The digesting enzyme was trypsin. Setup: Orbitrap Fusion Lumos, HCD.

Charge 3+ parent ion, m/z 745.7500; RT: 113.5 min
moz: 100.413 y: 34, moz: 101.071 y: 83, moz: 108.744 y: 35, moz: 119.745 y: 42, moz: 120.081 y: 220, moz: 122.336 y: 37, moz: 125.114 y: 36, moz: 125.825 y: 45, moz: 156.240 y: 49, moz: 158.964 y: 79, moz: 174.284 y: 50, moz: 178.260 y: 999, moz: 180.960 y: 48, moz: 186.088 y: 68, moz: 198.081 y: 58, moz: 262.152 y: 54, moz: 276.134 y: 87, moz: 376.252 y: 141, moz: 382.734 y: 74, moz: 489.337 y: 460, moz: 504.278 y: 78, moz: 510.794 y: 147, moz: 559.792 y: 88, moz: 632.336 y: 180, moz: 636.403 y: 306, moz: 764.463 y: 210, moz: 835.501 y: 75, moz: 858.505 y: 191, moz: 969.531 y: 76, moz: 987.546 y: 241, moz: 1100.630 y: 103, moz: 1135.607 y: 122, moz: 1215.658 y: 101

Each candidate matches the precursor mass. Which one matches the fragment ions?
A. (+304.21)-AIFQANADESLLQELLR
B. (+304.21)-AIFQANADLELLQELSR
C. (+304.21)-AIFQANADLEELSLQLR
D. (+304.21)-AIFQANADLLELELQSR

It is B, (+304.21)-AIFQANADLELLQELSR.

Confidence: 0.99
Fragment annotation: b2 489.337; b3 636.403; y8 987.546; F immonium 120.081; b4 764.463; y7 858.505; y5 632.336; b1 376.252; b8 1135.607; y9 1100.630; y10 1215.658; int. FQ 276.134; Q immonium 101.071; y4 504.278; y8-H2O 969.531; b5 835.501; int. AN 186.088; y2 262.152